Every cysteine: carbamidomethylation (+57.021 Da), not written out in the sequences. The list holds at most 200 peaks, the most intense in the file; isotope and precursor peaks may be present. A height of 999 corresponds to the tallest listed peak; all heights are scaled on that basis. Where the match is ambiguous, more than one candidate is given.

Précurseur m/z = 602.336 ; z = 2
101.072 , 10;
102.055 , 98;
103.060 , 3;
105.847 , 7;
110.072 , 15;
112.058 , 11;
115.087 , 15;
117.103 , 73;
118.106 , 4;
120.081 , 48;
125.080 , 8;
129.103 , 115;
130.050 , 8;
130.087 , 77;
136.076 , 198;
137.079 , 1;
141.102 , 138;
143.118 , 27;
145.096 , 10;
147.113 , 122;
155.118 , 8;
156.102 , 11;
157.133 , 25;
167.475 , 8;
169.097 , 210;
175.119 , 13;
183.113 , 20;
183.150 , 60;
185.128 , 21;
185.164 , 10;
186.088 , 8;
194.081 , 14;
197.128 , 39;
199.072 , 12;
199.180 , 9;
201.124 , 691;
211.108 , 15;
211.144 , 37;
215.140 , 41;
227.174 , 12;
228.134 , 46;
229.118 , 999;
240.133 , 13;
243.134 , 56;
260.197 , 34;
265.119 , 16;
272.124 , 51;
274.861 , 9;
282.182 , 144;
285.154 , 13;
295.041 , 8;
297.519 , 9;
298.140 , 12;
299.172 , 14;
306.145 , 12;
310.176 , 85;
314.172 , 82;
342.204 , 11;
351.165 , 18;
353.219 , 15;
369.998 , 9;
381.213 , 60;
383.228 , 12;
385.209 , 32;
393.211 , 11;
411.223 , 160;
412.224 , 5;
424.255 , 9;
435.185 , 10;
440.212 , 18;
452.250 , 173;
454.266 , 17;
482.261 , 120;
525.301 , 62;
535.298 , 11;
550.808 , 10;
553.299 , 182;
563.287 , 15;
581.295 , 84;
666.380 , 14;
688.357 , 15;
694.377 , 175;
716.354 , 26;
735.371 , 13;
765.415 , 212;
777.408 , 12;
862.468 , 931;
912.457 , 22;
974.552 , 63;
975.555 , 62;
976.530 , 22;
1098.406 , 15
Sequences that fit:
1. VELPALEAAYK (prob. 99%)
PTMs: none | Bonds covered: 9 of 10 | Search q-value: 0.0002 | Protein: Thioredoxin (TPE_1980, S6A8U8) | Observed mass: 1202.657 Da
Ion assignments: 147.113 y1, 310.176 y2, 381.213 y3, 452.250 y4, 581.295 y5, 694.377 y6, 765.415 y7, 862.468 y8, 229.118 b2, 342.204 b3, 129.103 y1-H2O, 130.087 y1-NH3, 563.287 y5-H2O, 211.108 b2-H2O, 201.124 a2, 141.102 internal PA-CO, 157.133 internal AL-CO, 169.097 internal PA, 183.150 internal LP-CO, 185.128 internal AL, 211.144 internal LP, 215.140 internal EL-CO, 243.134 internal EL, 272.124 internal EAA, 282.182 internal LPA, 306.145 internal AAY, 314.172 internal ALE, 385.209 internal ALEA, 411.223 internal ELPA, 435.185 internal EAAY, 482.261 internal PALEA, 553.299 internal PALEAA, 102.055 imm. E, 136.076 imm. Y, 103.060 imm. E isotope, 137.079 imm. Y isotope, 412.224 internal ELPA isotope

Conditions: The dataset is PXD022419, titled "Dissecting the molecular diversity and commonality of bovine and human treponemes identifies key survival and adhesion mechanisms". Recorded for this sample: organism: Treponema pedis; material: cell pellet. Protease: trypsin. Instrument: Q Exactive.